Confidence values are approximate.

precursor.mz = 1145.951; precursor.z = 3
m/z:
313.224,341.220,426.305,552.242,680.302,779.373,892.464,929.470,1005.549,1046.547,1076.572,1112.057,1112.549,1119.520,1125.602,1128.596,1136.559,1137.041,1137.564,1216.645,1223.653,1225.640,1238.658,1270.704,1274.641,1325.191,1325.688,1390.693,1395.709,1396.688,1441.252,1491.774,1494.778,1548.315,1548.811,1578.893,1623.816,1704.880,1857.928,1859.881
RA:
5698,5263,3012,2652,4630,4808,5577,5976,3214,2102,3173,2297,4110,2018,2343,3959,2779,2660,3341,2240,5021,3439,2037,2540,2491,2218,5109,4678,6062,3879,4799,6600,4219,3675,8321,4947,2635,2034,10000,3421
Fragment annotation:
552.242,y5
680.302,y6 +Q
779.373,y7 +V
892.464,y8 +L
1005.549,y9 +I
1076.572,y10 +A
1223.653,y11 +F
1395.709,y13 +GD
1494.778,y14 +V
1623.816,y15 +E
1857.928,y17 +PH
929.470,y17 2+
1112.057,y20 2+ +HEV
1274.641,y23 2+ +VLL
1325.191,y24 2+ +T
1390.693,y25 2+ +M
1441.252,y26 2+ +T
1491.774,y27 2+ +T
1548.315,y28 2+ +L
341.220,b4
1578.893,b15
1216.645,y22-NH3 2+
313.224,a4
1325.688,y24 2+ isotope
1548.811,y28 2+ isotope
Matches: {"GLGILTTMTVLLHEVPHEVGDFAILVQSGC[Propionamide]SK": "70%"}
Observed mass: 3434.831 Da

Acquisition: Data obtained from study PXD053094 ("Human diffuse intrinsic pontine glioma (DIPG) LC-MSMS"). Sample organism: Homo sapiens. Sample details: material: anti-Flag immunoprecipitate from whole-cell lysate; extract: Flag affinity pull-down, SDS-PAGE gel bands. The peptides come from proteins digested with trypsin. MS2 spectra: HCD, acquired on Q Exactive HF.